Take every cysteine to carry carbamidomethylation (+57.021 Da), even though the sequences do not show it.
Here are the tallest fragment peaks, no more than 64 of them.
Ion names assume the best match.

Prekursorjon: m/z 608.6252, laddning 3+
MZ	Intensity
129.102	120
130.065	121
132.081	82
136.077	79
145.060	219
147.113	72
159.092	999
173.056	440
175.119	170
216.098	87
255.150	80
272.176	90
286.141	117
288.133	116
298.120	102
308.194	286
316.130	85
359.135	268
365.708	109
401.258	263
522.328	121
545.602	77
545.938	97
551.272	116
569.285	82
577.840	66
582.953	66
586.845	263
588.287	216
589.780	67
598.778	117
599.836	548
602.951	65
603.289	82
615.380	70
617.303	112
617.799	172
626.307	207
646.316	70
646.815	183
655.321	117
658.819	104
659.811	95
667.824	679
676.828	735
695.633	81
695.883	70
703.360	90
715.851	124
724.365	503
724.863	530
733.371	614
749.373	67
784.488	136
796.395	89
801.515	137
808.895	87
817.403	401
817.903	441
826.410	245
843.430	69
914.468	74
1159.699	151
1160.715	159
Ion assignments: 175.119 (y1 +R); 615.380 (y4 +RRQ); 308.194 (y4(2+)); 365.708 (y5(2+) +D); 569.285 (y8(2+) +FME); 626.307 (y9(2+) +N); 676.828 (y10(2+) +T); 733.371 (y11(2+) +L); 826.410 (y12(2+) +W); 551.272 (y12(3+)); 173.056 (b1 +[Carbamyl]-E); 359.135 (b2 +W); 617.303 (y9-H2O(2+)); 667.824 (y10-H2O(2+)); 724.365 (y11-H2O(2+)); 724.863 (y11-NH3(2+)); 817.403 (y12-H2O(2+)); 817.903 (y12-NH3(2+)); 145.060 (a1); 602.951 (p-NH3(3+)); 216.098 (int. TN); 159.092 (imm(W)); 603.289 (p-NH3(3+) M+1)
Candidate sequences: {"[Carbamyl]-EWLTNFMEDRRQR": "99%"}
Modified residues: carbamylation on the N-terminus
Monoisotopic mass: 1822.8533 Da
Mass error: +0.3 ppm
Matched intensity: 60%
Backbone bonds with an ion: 8 of 12

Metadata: The sample material stems from Homo sapiens. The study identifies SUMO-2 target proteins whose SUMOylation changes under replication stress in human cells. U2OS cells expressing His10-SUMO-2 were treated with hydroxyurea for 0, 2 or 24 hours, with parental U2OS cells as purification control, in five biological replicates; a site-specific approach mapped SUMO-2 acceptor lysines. The sample: strain: U2OS; treatment: hydroxyurea; time: 24 h; extract: His10-SUMO-2 conjugate purification (denaturing). The proteins were cleaved with trypsin. Which fragmentation method? HCD.